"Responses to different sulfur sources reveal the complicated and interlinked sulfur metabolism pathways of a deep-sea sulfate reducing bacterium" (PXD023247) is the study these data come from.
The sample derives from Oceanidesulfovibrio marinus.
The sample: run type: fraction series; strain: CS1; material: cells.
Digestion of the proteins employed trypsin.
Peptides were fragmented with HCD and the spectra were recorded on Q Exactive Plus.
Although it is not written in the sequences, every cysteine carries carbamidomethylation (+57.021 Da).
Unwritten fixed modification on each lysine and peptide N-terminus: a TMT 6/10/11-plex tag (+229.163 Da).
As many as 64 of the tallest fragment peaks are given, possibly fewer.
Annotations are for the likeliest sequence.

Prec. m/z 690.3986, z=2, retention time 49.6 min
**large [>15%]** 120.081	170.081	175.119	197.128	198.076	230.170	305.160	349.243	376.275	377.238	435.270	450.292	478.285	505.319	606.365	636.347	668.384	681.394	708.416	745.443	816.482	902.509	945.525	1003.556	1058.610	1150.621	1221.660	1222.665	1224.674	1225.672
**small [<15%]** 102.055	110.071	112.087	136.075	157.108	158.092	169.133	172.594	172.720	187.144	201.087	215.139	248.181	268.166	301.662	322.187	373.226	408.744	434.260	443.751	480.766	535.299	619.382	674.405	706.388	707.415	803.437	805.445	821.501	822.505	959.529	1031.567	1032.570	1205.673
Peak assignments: 175.119 (y(1)), 322.187 (y(2)), 435.270 (y(3)), 706.388 (y(6)), 902.509 (y(8)), 1003.556 (y(9)), 377.238 (b(1)), 478.285 (b(2)), 674.405 (b(4)), 745.443 (b(5)), 816.482 (b(6)), 945.525 (b(7)), 1058.610 (b(8)), 1205.673 (b(9)), 157.108 (y(1)-H2O), 158.092 (y(1)-NH3), 305.160 (y(2)-NH3), 349.243 (a(1)), 450.292 (a(2)), 681.394 (precursor-H2O^2), 169.133 (int PV-CO), 197.128 (int PV), 201.087 (int AE), 268.166 (int PVA), 102.055 (imm. E), 112.087 (imm. R-NH3), 120.081 (imm. F), 230.170 (cleaved tag)
Proposed peptides: {"FTPVAAEIFR": "99%"}
Chemical formula: C63[13C]4H103N14[15N]O16
Mass error: +1.1 ppm
Cleavages seen: 8 of 9
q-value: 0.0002